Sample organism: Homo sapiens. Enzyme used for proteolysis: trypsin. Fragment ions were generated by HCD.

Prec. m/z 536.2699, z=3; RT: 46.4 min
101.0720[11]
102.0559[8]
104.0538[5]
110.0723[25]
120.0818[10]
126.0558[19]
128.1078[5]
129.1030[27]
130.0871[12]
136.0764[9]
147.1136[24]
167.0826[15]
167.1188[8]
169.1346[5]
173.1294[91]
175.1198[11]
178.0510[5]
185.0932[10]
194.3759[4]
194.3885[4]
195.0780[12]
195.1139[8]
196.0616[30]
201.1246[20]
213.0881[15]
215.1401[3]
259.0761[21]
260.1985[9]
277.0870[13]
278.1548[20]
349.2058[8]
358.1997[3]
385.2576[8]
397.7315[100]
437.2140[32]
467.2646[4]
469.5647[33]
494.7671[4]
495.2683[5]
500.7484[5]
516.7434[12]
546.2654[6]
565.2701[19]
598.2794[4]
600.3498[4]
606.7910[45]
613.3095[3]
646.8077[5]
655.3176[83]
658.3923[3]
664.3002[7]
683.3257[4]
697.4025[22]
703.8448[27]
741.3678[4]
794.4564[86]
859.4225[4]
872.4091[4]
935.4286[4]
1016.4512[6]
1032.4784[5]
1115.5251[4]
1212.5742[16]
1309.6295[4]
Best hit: TVPPPVNTHQEQ[Deamidated]MK [about even]; or TVPPPVNTHQ[Deamidated]EQMK [about even]
Positional isomers that this scan does not fully resolve.
Protein match: Involucrin (IVL, P07476) | Neutral mass: 1605.788 Da
Fragment assignments (first sequence): 147.1136 = y1, 278.1548 = y2, 664.3002 = y5, 1016.4512 = y8, 1115.5251 = y9, 1212.5742 = y10, 606.7910 = y10 2+, 1309.6295 = y11, 655.3176 = y11 2+, 437.2140 = y11 3+, 703.8448 = y12 2+, 469.5647 = y12 3+, 201.1246 = b2, 129.1030 = y1-H2O, 130.0871 = y1-NH3, 598.2794 = y10-NH3 2+, 646.8077 = y11-NH3 2+, 173.1294 = a2, 101.0720 = imm Q, 102.0559 = imm E, 104.0538 = imm M, 110.0723 = imm H